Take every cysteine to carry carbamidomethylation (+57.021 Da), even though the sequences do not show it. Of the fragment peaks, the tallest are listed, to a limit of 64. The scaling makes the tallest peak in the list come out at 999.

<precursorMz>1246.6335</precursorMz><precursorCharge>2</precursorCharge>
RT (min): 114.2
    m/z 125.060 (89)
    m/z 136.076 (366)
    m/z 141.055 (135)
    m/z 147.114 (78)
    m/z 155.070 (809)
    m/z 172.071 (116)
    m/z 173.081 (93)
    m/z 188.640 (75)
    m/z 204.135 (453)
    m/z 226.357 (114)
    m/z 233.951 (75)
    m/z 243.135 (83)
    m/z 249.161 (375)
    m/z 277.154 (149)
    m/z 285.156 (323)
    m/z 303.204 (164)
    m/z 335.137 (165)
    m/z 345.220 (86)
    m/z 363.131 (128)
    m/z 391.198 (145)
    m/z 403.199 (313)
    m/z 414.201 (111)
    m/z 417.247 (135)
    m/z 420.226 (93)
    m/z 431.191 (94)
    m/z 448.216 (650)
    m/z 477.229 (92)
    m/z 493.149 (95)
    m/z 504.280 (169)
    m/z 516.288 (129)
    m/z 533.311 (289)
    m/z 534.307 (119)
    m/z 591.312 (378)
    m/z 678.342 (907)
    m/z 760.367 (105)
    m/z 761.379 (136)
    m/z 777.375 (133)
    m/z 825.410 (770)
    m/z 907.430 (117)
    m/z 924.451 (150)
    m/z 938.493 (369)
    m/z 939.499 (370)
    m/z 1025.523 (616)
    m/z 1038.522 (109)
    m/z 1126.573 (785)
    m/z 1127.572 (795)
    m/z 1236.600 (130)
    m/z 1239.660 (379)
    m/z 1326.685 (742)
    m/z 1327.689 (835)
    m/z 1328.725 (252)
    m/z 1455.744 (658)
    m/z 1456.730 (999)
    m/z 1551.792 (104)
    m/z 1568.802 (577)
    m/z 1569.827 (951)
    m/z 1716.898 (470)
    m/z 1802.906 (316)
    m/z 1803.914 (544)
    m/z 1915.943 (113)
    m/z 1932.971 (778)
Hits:
1. IYNGIESFLESLTSLFSSSNVGK (0.99)
Molecular formula: C112H174N26O38 | Calculated monoisotopic mass: 2491.2482 Da | Mass error: +1.7 ppm | Protein: Enoyl reductase (ER) domain-containing protein (LOC101244392, A0A3Q7HD58) | Order not shown by the fragments: I1-Y2, I5-E6
Fragment annotation: y7 678.342; y13 isotope 1327.689; y11 isotope 1127.572; y11 1126.573; y8 825.410; y13 1326.685; y14 1455.744; b4 448.216; y10 1025.523; y15 1568.802; y17 isotope 1803.914; y2 204.135; y12 1239.660; y6 591.312; a2 249.161; y9 isotope 939.499; y9 938.493; imm(Y) 136.076; internal NGI 285.156; y17 1802.906; y5 504.280; internal YNG 335.137; y3 303.204; b8 924.451; b2 277.154; b3 391.198; y4 417.247; b7 777.375; b11-NH3 1236.600; b8-NH3 907.430; internal NG 172.071; internal NGIE 414.201; y15-NH3 1551.792; b4-NH3 431.191; a4 420.226; internal IE 243.135; y1 147.114

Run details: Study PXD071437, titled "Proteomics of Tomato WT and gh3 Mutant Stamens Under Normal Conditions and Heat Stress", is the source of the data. This one is from Solanum lycopersicum. The sample: strain: Micro-Tom; material: stamens from 10 mm floral buds. The protein sample was treated with trypsin for digestion. MS used: Q Exactive.